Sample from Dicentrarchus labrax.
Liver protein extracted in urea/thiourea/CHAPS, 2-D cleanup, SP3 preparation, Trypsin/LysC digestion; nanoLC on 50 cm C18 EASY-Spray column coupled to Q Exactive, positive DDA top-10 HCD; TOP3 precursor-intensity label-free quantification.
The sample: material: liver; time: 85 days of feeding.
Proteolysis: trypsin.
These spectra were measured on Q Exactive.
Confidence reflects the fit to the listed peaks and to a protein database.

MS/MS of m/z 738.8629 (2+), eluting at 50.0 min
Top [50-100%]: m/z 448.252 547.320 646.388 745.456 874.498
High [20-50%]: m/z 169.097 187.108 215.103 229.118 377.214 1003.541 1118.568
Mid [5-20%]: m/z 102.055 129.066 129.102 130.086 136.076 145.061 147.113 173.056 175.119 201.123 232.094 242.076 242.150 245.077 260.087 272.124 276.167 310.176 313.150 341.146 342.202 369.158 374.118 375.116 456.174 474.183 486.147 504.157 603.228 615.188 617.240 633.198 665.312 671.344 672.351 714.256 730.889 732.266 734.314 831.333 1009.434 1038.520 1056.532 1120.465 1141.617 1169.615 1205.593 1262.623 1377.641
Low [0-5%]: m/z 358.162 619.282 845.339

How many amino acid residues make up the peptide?
Residues: 14.

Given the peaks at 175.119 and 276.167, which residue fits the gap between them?
Here the gap is 101.048, a match for threonine (T) with its residue mass of 101.048.

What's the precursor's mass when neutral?
Result 1475.711 Da; calc: (m/z − 1.00728) × 2.

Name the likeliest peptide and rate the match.
VDGSDEEVVVATTR
Assignment confidence: 99%
Alternative assignments: none

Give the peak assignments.
y1 at 175.119, y2 at 276.167, y3 at 377.214, y4 at 448.252, y5 at 547.320, y6 at 646.388, y7 at 745.456, y8 at 874.498, y9 at 1003.541, y10 at 1118.568, y11 at 1205.593, y12 at 1262.623, y13 at 1377.641, b2 at 215.103, b3 at 272.124, b5 at 474.183, b6 at 603.228, b7 at 732.266, b8 at 831.333, b4-H2O at 341.146, b5-H2O at 456.174, b7-H2O at 714.256, a2 at 187.108, int. GS at 145.061, int. DG at 173.056, int. EV-CO at 201.123, int. EV at 229.118, int. DGS-H2O at 242.076, int. DE at 245.077, int. DGS at 260.087, int. EEV at 358.162, int. DEE at 374.118, int. DGSD at 375.116, E immonium at 102.055

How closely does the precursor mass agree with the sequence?
Taking 738.8625 as the calculated m/z, the error equals +0.6 ppm.